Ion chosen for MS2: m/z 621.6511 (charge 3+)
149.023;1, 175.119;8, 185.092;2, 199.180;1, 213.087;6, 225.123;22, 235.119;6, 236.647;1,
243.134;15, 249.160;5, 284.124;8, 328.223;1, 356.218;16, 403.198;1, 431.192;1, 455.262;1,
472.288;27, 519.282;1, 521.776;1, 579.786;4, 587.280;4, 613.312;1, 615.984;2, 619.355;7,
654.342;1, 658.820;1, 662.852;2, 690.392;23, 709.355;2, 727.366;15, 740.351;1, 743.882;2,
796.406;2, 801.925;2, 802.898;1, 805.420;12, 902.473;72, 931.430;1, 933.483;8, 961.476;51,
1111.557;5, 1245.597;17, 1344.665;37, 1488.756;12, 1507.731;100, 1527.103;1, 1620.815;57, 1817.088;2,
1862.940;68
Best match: LEIYQSSQEEPIALDK
Estimated probability: 0.90
Modifications: none
Calculated mass: 1861.9309 Da
Precursor error: +0.3 ppm
Intensity explained: 51%
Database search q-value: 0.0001
Measured neutral mass: 1861.931 Da
Fragment matches:
mz,ion
225.123,b(2)-H2O
243.134,b(2)
328.223,a(3)
356.218,b(3)
431.192,QSSQ internal
519.282,b(4)
521.776,y(9)^2
1111.557,y(10)-H2O
1344.665,y(12)
1507.731,y(13)
1620.815,y(14)
1862.940,prec

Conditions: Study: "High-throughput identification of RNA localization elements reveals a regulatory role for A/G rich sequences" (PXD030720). The origin of the sample is Mus musculus. Proteolysis: trypsin. The measurements were made on Q Exactive HF. Where isotope peaks gave a fragment's charge, it was converted to its singly charged m/z.